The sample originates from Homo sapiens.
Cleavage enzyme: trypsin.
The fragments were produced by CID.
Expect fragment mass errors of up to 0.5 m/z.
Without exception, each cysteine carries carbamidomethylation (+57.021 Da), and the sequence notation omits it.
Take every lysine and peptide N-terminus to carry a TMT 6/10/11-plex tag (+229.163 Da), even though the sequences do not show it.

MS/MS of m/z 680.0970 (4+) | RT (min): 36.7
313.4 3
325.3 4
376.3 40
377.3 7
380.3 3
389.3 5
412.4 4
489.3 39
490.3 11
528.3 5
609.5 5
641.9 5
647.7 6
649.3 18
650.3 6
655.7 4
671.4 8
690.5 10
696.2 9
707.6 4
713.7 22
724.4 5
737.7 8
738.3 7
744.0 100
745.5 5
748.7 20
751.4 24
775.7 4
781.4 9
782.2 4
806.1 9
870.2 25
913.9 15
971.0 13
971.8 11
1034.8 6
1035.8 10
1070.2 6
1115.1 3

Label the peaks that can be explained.
376.3 is y1 +K; 489.3 is y2 +L; 649.3 is y3 +C; 325.3 is y3++; 389.3 is y4++ +Q; 528.3 is b4; 724.4 is b6 +PV; 748.7 is b13++; 806.1 is b14++ +D; 870.2 is b15++ +Q; 913.9 is b16++ +S; 971.0 is b17++ +D; 1034.8 is b18++ +Q; 1115.1 is b19++ +C; 377.3 is y1 iso1; 490.3 is y2 iso1; 650.3 is y3 iso1

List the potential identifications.
AAGVPVVEGYHGEDQSDQCLK
Assignment confidence: 0.99
Competing matches: -

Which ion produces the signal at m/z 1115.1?
Peak at m/z 1115.1, assigned b19++: the first 19 residues (AAGVPVVEGYHGEDQSDQC), charge 2+.

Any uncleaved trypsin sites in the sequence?
None.

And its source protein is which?
Methylcrotonoyl-CoA carboxylase subunit alpha, mitochondrial (MCCC1, Q96RQ3), residues 172 to 192.

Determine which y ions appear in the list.
y1, y2, y3 and y4.